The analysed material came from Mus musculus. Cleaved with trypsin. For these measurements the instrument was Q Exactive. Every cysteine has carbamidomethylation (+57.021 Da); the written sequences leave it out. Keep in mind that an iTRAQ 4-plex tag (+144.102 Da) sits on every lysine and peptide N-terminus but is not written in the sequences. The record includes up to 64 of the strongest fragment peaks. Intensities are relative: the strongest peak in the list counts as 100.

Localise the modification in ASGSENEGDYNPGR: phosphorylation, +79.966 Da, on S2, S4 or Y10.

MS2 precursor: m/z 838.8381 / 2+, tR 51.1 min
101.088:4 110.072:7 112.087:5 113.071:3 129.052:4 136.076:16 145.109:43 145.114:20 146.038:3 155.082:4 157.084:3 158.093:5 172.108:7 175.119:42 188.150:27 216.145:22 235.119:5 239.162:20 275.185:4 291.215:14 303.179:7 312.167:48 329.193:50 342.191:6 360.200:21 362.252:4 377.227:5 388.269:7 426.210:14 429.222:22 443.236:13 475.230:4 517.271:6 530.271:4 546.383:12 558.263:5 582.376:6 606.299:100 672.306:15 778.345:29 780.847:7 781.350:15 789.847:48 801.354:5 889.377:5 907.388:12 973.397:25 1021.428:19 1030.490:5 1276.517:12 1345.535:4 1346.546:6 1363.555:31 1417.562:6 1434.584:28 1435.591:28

The modification sits at S4, so the peptide is ASGS[+79.9663]ENEGDYNPGR. Checked against b2 at 303.179 and b3 at 360.200: S4 fits, no fit for S2. Ion(s) y5 at 606.299, y7 at 778.345 and y9 at 1021.428: match for S4, no match for Y10.

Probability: 99%
Marked peaks: imm(R-NH3) at 112.087, imm(Y) at 136.076, whole tag at 145.109, int(PG) at 155.082, y1-NH3 at 158.093, y1 at 175.119, a1 at 188.150, b1 at 216.145, a2 at 275.185, b2 at 303.179, y3-NH3 at 312.167, y3 at 329.193, b3-H2O at 342.191, b3 at 360.200, y4-NH3 at 426.210, b4-H3PO4 at 429.222, y4 at 443.236, b5-H3PO4 at 558.263, y5 at 606.299, b6-H3PO4 at 672.306, y7 at 778.345, p-H3PO4++ at 789.847, b7-H3PO4 at 801.354, y8-H2O at 889.377, y8 at 907.388, b9-H3PO4 at 973.397, y9 at 1021.428, y12-H3PO4 at 1276.517, y13-H3PO4 at 1363.555